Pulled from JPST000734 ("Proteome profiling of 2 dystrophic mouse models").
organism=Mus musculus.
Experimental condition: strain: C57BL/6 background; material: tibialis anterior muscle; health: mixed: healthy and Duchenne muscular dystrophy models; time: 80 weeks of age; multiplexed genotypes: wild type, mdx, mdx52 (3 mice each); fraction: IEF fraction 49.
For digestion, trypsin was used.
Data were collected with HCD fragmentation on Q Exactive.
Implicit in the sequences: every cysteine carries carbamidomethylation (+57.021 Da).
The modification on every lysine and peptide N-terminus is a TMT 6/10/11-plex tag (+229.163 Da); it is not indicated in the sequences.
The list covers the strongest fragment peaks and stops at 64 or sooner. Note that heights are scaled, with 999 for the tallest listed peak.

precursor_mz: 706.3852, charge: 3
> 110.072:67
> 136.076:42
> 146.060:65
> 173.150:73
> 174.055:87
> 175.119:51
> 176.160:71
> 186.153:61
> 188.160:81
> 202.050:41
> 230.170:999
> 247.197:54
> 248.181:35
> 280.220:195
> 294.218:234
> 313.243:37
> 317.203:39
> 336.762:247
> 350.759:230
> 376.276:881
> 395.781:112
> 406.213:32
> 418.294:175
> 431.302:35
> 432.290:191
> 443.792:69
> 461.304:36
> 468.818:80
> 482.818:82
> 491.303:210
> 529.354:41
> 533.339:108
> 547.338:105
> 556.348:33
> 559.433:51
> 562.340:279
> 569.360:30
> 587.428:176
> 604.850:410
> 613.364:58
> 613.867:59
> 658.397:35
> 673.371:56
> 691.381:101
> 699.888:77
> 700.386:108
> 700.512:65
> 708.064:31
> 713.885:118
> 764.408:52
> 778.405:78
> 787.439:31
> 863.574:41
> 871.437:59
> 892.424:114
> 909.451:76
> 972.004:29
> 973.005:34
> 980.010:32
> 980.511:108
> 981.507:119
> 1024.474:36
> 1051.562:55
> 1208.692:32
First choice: KLYTEDW(diox)EADK - 0.90
PTMs: dioxidation on W7; Elemental formula: C87[13C]12H152N17[15N]3O30; Monoisotopic mass: 2116.1297 Da; Error: +1.9 ppm; Explained intensity: 64%; Neutral mass: 2116.134 Da; Stretches of unproven order: none
Labelled peaks: {"230.170": "tag ion", "376.276": "y1", "604.850": "b6^2", "562.340": "y3", "294.218": "b1^2", "350.759": "b2^2", "491.303": "y2", "432.290": "b3^2", "587.428": "b1", "713.885": "b7^2", "892.424": "y5-NH3", "700.386": "prec-H2O^3", "547.338": "b5^2", "691.381": "y4", "482.818": "b4^2", "778.405": "b8^2", "909.451": "y5", "700.512": "b2", "871.437": "b10^2", "673.371": "y4-H2O", "559.433": "a1", "136.076": "immonium Y", "863.574": "b3", "1024.474": "y6", "1208.692": "b6"}